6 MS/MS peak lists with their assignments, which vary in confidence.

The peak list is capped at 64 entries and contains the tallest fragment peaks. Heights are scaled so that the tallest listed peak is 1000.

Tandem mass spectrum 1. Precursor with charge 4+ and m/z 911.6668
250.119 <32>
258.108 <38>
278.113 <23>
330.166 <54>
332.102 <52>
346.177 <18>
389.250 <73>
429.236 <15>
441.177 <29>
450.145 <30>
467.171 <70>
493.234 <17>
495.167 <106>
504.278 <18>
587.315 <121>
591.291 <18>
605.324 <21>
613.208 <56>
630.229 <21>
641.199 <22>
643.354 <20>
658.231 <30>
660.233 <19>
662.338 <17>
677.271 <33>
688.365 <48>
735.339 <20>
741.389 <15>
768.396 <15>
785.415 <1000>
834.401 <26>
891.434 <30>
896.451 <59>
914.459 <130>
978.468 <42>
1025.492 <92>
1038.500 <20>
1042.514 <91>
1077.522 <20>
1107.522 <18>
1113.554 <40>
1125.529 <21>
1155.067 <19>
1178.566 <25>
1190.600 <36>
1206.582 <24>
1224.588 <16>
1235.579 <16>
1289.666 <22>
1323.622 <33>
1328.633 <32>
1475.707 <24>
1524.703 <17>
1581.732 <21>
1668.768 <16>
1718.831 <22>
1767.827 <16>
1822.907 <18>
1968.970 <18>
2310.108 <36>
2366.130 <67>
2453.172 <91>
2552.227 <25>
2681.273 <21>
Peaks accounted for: 389.250 y3 +LTR; 504.278 y4 +D; 605.324 y5 +T; 332.102 b3 +GC[Carbamidomethyl]N; 495.167 b4 +Y; 658.231 b5 +Y; 587.315 y5-H2O; 2453.172 y24-H2O; 641.199 b5-NH3; 467.171 a4
Candidate: GC[Carbamidomethyl]NYYSIEVSGPGADLH[Carbamidomethyl]SGVFGGTAQEPMTDLTR
Assignment confidence: very low, 20%
Could also be: GC[Carbamidomethyl]NYYSIEVSGPGADLHSGVFGGTAQEPM[Carbamidomethyl]TDLTR [very low, 5%]; something unlisted [moderate, 75%]
Too few site-determining ions to place the modification firmly.
Neutral mass: 3642.638 Da

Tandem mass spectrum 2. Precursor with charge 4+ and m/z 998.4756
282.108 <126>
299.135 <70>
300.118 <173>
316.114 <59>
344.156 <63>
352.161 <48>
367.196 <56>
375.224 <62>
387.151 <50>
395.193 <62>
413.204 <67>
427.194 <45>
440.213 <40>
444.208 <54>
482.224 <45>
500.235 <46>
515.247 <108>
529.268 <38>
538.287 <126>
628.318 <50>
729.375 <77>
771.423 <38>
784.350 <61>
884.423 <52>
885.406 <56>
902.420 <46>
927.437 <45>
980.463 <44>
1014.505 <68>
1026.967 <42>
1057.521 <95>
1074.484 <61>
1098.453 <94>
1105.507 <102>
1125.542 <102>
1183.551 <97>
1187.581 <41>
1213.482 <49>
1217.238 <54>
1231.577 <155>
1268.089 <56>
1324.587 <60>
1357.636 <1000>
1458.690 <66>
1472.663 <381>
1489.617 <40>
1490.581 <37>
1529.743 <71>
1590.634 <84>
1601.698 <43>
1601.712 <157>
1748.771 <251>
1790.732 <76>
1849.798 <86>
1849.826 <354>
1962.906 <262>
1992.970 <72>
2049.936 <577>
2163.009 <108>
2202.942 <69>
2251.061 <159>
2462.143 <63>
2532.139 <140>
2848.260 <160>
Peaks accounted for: 375.224 y3 +DLK; 538.287 y4 +Y; 1057.521 y8; 529.268 y8++; 1357.636 y11 +GQD; 1472.663 y12 +N[Deamidated]; 1601.712 y13 +E; 1748.771 y14 +F; 1849.826 y15 +T; 1962.906 y16 +L; 2049.936 y17 +S; 2163.009 y18 +L; 2462.143 y21 +PDS; 1231.577 y21++; 2848.260 y25; 344.156 b4; 902.420 b9; 1529.743 b15; 427.194 b5-H2O; 784.350 b8-NH3; 282.108 internal-PDS-H2O; 300.118 internal-PDS; 316.114 internal-AED; 387.151 internal-AEDA; 413.204 internal-PDSL; 444.208 internal-KAED; 500.235 internal-PDSLS
Candidate: AANSTDQLTLKAEDAPDSLSLTFEN[Deamidated]GQDRFSEYDLK
Assignment confidence: very high, 99%
Formula: C171H264N44O66 | Error: +2.0 ppm | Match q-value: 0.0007 | Neutral mass: 3989.873 Da

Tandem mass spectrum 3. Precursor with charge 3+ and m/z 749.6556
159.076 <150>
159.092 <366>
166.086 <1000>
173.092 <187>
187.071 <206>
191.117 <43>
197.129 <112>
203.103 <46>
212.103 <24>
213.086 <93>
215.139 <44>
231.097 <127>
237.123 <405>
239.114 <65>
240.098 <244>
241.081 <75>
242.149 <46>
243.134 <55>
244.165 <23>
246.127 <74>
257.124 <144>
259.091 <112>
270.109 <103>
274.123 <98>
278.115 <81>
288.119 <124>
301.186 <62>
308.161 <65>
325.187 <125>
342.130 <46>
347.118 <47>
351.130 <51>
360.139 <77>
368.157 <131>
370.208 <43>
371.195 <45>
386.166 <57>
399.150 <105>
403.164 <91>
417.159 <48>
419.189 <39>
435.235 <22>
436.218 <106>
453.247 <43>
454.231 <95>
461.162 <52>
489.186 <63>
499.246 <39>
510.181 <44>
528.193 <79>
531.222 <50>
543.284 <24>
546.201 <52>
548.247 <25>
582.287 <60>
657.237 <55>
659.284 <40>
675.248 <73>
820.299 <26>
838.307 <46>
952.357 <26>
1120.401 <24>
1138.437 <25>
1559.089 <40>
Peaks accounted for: 166.086 y1 +F; 237.123 y2 +A; 187.071 b2 +GE; 288.119 b3 +T; 417.159 b4 +E; 546.201 b5 +E; 675.248 b6 +E; 838.307 b7 +Y; 952.357 b8 +N; 1138.437 b9 +W; 270.109 b3-H2O; 399.150 b4-H2O; 528.193 b5-H2O; 657.237 b6-H2O; 820.299 b7-H2O; 1120.401 b9-H2O; 159.076 a2; 173.092 internal-TA; 197.129 internal-LT-H2O; 203.103 internal-ET-CO; 213.086 internal-ET-H2O; 215.139 internal-LT; 231.097 internal-ET; 241.081 internal-EE-H2O; 242.149 internal-QL; 243.134 internal-LE; 246.127 internal-C[Carbamidomethyl]L-CO; 257.124 internal-QQ; 259.091 internal-EE; 274.123 internal-C[Carbamidomethyl]L; 278.115 internal-YN; 342.130 internal-ETE-H2O; 347.118 internal-WC[Carbamidomethyl]; 360.139 internal-ETE; 368.157 internal-EQQ-H2O; 370.208 internal-QQL; 371.195 internal-LEQ; 386.166 internal-EQQ; 403.164 internal-C[Carbamidomethyl]LE; 461.162 internal-NWC[Carbamidomethyl]; 489.186 internal-ETEE; 531.222 internal-C[Carbamidomethyl]LEQ; 159.092 W immonium
Candidate: GETEEEYNWC[Carbamidomethyl]LEQQLTAF
Assignment confidence: very high, 99%
Formula: C98H139N23O36S | Error: -1.1 ppm | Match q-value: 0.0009 | Neutral mass: 2245.945 Da

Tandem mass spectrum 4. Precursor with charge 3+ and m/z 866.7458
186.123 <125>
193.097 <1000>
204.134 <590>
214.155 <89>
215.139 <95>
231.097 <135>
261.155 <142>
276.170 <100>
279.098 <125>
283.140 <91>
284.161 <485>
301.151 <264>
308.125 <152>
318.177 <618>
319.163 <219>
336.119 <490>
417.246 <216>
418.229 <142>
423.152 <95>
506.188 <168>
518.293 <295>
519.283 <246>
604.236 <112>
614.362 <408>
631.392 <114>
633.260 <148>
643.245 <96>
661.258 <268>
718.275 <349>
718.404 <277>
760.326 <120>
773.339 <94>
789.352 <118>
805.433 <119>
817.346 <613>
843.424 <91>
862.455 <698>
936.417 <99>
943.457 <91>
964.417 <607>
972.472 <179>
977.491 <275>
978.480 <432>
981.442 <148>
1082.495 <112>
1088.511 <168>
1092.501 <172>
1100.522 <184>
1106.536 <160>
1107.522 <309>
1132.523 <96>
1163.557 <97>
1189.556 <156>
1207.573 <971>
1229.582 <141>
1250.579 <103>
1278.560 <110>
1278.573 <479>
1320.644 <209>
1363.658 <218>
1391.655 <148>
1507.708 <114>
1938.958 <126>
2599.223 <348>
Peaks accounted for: 204.134 y2 +GK; 318.177 y3 +N; 417.246 y4 +V; 518.293 y5 +T; 718.404 y7 +SL; 805.433 y8 +S; 862.455 y9 +G; 977.491 y10 +D; 1106.536 y11 +E; 1207.573 y12 +T; 1320.644 y13 +I; 336.119 b2 +[Carbamidomethyl]-YD; 423.152 b3 +S; 661.258 b5 +TH; 718.275 b6 +G; 817.346 b7 +V; 964.417 b8 +F; 1092.501 b9 +K; 1278.573 b11 +GE; 1391.655 b12 +I; 186.123 y2-H2O; 301.151 y3-NH3; 1088.511 y11-H2O; 506.188 b4-H2O; 643.245 b5-H2O; 1082.495 b20-H2O++; 193.097 a1; 308.125 a2; 633.260 a5; 789.352 a7; 936.417 a8; 1250.579 a11; 1363.658 a12; 215.139 internal-IT; 231.097 internal-TE; 276.170 internal-FK
Candidate: [Carbamidomethyl]-YDSTHGVFKGEITEDGSSLTVNGK
Assignment confidence: moderate, 75%
Could also be: something unlisted [very low, 25%]
Neutral mass: 2597.216 Da

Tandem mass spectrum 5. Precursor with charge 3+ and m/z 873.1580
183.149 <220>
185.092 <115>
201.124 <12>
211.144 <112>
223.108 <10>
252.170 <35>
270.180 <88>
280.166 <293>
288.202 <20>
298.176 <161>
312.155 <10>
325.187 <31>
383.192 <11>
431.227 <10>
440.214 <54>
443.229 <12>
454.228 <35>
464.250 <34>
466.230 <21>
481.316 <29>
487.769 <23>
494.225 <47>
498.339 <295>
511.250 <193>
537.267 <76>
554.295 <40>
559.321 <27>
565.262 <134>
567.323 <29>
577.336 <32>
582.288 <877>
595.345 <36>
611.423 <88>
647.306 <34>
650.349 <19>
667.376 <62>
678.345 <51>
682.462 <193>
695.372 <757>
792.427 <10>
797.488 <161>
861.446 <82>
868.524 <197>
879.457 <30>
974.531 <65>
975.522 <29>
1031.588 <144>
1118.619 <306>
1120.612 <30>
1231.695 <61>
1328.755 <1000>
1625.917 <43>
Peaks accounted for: 288.202 y2 +LR; 498.339 y4 +PI; 611.423 y5 +L; 682.462 y6 +A; 797.488 y7 +D; 868.524 y8 +A; 1031.588 y9 +Y; 1118.619 y10 +S; 1231.695 y11 +I; 1328.755 y12 +P; 1625.917 y15 +PSI; 325.187 b3 +[Carbamidomethyl]-APV; 440.214 b4 +D; 511.250 b5 +A; 582.288 b6 +A; 695.372 b7 +I; 792.427 b8 +P; 879.457 b9 +S; 481.316 y4-NH3; 861.446 b9-H2O; 974.531 b10-H2O; 554.295 a6; 667.376 a7; 183.149 internal-IP-CO; 185.092 internal-PS; 201.124 internal-SI; 211.144 internal-IP; 280.166 internal-IPS-H2O; 298.176 internal-IPS; 312.155 internal-PVD; 383.192 internal-PVDA; 454.228 internal-PVDAA; 595.345 internal-PSIPSI; 647.306 internal-PISYAD
Candidate: [Carbamidomethyl]-APVDAAIPSIPSIPISYADALPILR
Assignment confidence: moderate, 70%
Could also be: something unlisted [very low, 30%]
Neutral mass: 2616.452 Da

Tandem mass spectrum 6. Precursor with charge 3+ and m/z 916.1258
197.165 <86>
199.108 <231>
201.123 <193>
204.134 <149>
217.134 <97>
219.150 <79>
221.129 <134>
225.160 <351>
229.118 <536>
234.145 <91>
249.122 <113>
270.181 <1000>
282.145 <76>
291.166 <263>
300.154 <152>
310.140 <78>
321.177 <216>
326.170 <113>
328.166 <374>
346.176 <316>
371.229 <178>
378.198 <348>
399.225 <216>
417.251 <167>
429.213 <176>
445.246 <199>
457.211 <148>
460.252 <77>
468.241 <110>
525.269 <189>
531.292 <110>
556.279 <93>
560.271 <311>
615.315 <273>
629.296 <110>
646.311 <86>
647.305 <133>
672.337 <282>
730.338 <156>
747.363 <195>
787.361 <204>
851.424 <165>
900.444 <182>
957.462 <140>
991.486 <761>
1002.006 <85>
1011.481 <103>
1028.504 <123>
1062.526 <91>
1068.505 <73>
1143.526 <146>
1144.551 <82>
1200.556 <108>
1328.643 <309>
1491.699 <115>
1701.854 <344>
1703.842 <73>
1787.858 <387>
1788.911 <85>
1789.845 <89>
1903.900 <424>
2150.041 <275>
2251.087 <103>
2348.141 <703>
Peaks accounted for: 204.134 y1 +K[Carbamidomethyl]; 291.166 y2 +S; 378.198 y3 +S; 525.269 y4 +F; 672.337 y5 +F; 787.361 y6 +D; 900.444 y7 +I; 957.462 y8 +G; 1200.556 y10 +DQ; 1328.643 y11 +K; 1491.699 y12 +Y; 1701.854 y14 +PL; 851.424 y14++; 1903.900 y16 +DS; 1002.006 y17++ +V; 2150.041 y18 +F; 2251.087 y19 +T; 2348.141 y20 +P; 270.181 b3 +GIV; 399.225 b4 +E; 1068.505 y9-NH3; 371.229 a4; 199.108 internal-PT; 201.123 internal-VE-CO; 221.129 internal-TF-CO; 229.118 internal-VE; 249.122 internal-TF; 326.170 internal-VEP; 328.166 internal-PTF-H2O; 346.176 internal-PTF; 445.246 internal-PTFV; 560.271 internal-PTFVD; 647.305 internal-PTFVDS
Candidate: GIVEPTFVDSPLYKDQGIDFFSSK[Carbamidomethyl]
Assignment confidence: low, 45%
Could also be: GIVEPTFVDSPLYK[Carbamidomethyl]DQGIDFFSSK [very low, 25%]; something unlisted [very low, 30%]
Too few site-determining ions to place the modification firmly.
Neutral mass: 2745.356 Da

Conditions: Organism: Verticillium dahliae JR2. Mycelium grown 5 days in potato dextrose medium; protein extraction, GFP-Trap agarose pull-down, chloroform-methanol extraction, trypsin digest with RapiGest, StageTip cleanup; nanoLC-MS/MS on Q Exactive HF (HCD), MaxQuant/Perseus label-free analysis. Digestion of the proteins employed trypsin. Tandem mass spectra were obtained on Q Exactive HF. The software merged each recognised isotope cluster into one peak at charge 1.